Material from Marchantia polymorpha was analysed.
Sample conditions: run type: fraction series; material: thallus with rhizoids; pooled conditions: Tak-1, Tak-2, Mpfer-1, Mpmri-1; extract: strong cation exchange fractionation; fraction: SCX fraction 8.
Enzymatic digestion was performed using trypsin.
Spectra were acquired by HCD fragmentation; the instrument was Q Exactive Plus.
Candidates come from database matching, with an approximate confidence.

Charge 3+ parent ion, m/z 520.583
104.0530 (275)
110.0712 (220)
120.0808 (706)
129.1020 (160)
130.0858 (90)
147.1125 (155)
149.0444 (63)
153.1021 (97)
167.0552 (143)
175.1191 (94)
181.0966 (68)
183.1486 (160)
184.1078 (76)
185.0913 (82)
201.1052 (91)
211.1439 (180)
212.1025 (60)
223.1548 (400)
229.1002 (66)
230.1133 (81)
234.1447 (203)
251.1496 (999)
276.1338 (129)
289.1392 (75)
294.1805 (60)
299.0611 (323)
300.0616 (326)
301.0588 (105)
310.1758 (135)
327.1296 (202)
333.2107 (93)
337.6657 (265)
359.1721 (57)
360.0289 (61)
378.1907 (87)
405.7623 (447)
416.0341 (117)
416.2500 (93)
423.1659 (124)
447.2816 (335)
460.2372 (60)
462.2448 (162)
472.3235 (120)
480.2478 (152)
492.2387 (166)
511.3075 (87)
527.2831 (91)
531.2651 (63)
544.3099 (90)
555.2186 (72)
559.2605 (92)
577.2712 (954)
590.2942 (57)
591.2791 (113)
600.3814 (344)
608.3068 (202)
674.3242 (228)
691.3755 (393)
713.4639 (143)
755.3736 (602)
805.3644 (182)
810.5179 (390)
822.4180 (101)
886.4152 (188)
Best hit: HLPNDPMFQM[+15.9949]VSK 99%
PTMs: oxidation on M10
Calculated mass: 1558.7272 Da
Intensity explained: 69%
Source protein: Citrate synthase (AXG93_4776s1100, A0A176VS79)
Location: 364-376
Taxon: Marchantia polymorpha
Residues whose order the peaks leave open: H1-L2, P3-N4
Peak annotations: 251.1496 is b2; 577.2712 is b5; 120.0808 is imm(F); 755.3736 is y6; 223.1548 is a2; 691.3755 is y6-CH4SO; 104.0530 is imm(M); 337.6657 is b6²⁺; 674.3242 is b6; 110.0712 is imm(H); 234.1447 is y2; 327.1296 is internal PND; 608.3068 is y5; 886.4152 is y7; 805.3644 is b7; 211.1439 is internal LP; 492.2387 is y8²⁺; 462.2448 is b4; 129.1020 is y1-H2O; 183.1486 is internal LP-CO; 147.1125 is y1; 480.2478 is y4; 276.1338 is internal FQ; 423.1659 is internal FQM[+15.9949]; 591.2791 is y5-NH3; 822.4180 is y7-CH4SO; 416.2500 is y4-CH4SO; 333.2107 is y3; 559.2605 is b5-H2O; 201.1052 is internal PM-CO; 544.3099 is y5-CH4SO; 130.0858 is y1-NH3; 378.1907 is y6²⁺; 184.1078 is internal PN-CO; 289.1392 is b5²⁺; 555.2186 is internal PNDPM; 229.1002 is internal PM; 212.1025 is internal PN; 460.2372 is y8-CH4SO²⁺; 590.2942 is y5-H2O
Probably co-isolated: AGTPIQVVVR, charge 2, m/z 520.32; its peaks: 175.1191 is y1; 230.1133 is b3; 472.3235 is y4; 600.3814 is y5; 713.4639 is y6; 810.5179 is y7